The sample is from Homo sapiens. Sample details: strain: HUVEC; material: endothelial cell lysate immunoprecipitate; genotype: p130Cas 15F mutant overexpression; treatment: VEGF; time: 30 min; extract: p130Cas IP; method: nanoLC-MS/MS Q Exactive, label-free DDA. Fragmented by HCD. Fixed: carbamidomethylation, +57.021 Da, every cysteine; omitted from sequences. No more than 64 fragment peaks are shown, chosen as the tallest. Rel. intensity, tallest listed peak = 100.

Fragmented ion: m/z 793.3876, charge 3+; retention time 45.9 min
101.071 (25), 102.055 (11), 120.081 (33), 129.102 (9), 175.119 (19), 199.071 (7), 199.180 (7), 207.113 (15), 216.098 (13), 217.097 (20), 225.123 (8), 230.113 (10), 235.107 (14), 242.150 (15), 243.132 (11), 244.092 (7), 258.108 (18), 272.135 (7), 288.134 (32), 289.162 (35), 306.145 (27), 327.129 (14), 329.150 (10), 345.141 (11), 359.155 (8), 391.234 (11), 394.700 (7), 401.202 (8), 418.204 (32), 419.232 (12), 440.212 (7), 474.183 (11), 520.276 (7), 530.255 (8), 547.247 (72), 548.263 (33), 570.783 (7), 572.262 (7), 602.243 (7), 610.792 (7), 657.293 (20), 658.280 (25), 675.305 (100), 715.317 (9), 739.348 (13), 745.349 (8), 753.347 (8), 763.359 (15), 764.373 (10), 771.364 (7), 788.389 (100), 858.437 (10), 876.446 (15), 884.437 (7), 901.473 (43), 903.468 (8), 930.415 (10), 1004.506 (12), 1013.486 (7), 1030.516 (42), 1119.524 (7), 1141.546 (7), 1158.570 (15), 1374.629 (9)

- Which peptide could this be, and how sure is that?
  1. FSALESQLQDTQELLQEENR (prob. 0.99)

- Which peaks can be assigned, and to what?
  y1 at 175.119, y2 at 289.162, y3 at 418.204, y4 at 547.247, y5 at 675.305, y6 at 788.389, y6++ at 394.700, y7 at 901.473, y8 at 1030.516, y9 at 1158.570, b2 at 235.107, b3 at 306.145, b4 at 419.232, b5 at 548.263, b7 at 763.359, b8 at 876.446, b9 at 1004.506, b10 at 1119.524, y2-NH3 at 272.135, y5-H2O at 657.293, y5-NH3 at 658.280, y5-H2O++ at 329.150, y6-NH3 at 771.364, y7-NH3 at 884.437, y8-NH3 at 1013.486, y9-NH3 at 1141.546, y9-H2O++ at 570.783, b2-H2O at 217.097, b3-H2O at 288.134, b5-H2O at 530.255, b7-H2O at 745.349, b8-H2O at 858.437, a2 at 207.113, a4 at 391.234, a5 at 520.276, int(SQ) at 216.098, int(LE-H2O) at 225.123, int(TQ) at 230.113, int(QL) at 242.150, int(LE) at 243.132, int(QD) at 244.092, int(QE) at 258.108, int(ESQ-H2O) at 327.129, int(ESQ) at 345.141, int(TQE) at 359.155, int(SALE) at 401.202, int(DTQE) at 474.183, imm. Q at 101.071, imm. E at 102.055, imm. F at 120.081